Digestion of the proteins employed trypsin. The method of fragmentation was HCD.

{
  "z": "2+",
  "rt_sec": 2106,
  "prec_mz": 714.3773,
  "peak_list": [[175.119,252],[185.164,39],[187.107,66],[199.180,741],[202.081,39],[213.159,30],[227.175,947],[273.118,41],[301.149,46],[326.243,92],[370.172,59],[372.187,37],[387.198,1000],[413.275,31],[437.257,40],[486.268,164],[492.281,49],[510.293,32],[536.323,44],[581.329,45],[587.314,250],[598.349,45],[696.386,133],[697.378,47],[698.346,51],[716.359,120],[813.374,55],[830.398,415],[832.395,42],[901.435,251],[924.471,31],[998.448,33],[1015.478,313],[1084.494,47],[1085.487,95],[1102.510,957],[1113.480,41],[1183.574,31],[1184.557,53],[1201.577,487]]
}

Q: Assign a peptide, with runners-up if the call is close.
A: LLVSNANQ(deam)TVPDR [highly likely]

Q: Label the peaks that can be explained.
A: 175.119 y1 | 185.164 internal LV-CO | 187.107 internal VS | 199.180 a2 | 202.081 internal SN | 213.159 internal LV | 227.175 b2 | 273.118 y2-NH3 | 301.149 internal VSN | 326.243 b3 | 370.172 y3-NH3 | 372.187 internal VSNA | 387.198 y3 | 413.275 b4 | 486.268 y4 | 510.293 b5-NH3 | 581.329 b6-NH3 | 587.314 y5 | 598.349 b6 | 698.346 y6-H2O | 716.359 y6 | 813.374 y7-NH3 | 830.398 y7 | 901.435 y8 | 924.471 b9-H2O | 998.448 y9-NH3 | 1015.478 y9 | 1084.494 y10-H2O | 1085.487 y10-NH3 | 1102.510 y10 | 1183.574 y11-H2O | 1184.557 y11-NH3 | 1201.577 y11

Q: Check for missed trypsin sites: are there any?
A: It has none.

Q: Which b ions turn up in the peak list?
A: b2, b3, b4 and b6.

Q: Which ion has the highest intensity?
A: At m/z 387.198: y3, corresponding to the last 3 residues (PDR), charge 1+.

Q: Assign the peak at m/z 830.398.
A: m/z 830.398, ion y7, the last 7 residues (NQTVPDR), charge 1+.